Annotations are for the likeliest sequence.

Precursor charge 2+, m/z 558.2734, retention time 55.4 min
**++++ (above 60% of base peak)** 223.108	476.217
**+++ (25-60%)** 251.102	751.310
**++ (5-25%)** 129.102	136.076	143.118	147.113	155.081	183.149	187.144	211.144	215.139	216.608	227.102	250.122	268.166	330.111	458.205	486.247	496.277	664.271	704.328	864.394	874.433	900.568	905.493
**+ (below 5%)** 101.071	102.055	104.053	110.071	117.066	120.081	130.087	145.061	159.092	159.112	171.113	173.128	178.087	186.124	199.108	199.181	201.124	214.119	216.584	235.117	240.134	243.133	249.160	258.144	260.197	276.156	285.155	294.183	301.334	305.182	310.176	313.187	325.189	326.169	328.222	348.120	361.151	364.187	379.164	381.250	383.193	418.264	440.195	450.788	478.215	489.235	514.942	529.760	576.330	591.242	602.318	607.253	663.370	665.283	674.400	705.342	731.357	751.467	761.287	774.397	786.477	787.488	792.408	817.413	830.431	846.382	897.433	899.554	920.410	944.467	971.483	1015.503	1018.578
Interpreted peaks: y1 at 147.113 | y2 at 276.156 | y3 at 379.164 | y4 at 476.217 | y5 at 591.242 | y6 at 704.328 | y7 at 817.413 | y8 at 874.433 | y9 at 971.483 | y9^2+ at 486.247 | y10^2+ at 529.760 | b2 at 145.061 | y1-H2O at 129.102 | y1-NH3 at 130.087 | y2-H2O at 258.144 | y3-H2O at 361.151 | y4-H2O at 458.205 | a2 at 117.066 | a3 at 214.119 | int PGL at 268.166 | int LDP at 326.169 | int PCE at 330.111 | int PGLL at 381.250 | int PGLLD at 496.277 | immonium E at 102.055
Suggested sequence: GSPGLLDPCEK, probability 99%
Modifications: none; Molecular formula: C47H78N12O17S; Calculated mass: 1114.5329 Da; Error: -0.5 ppm; Share of listed intensity explained: 30%; Cleavages seen: 10 of 10; From protein: Zinc finger RNA-binding protein (Zfr, O88532)

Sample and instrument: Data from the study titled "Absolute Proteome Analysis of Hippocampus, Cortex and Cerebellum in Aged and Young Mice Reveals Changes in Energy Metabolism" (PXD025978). Sample origin: Mus musculus. Enzymatic digestion was performed using trypsin. These are HCD spectra acquired on Q Exactive HF.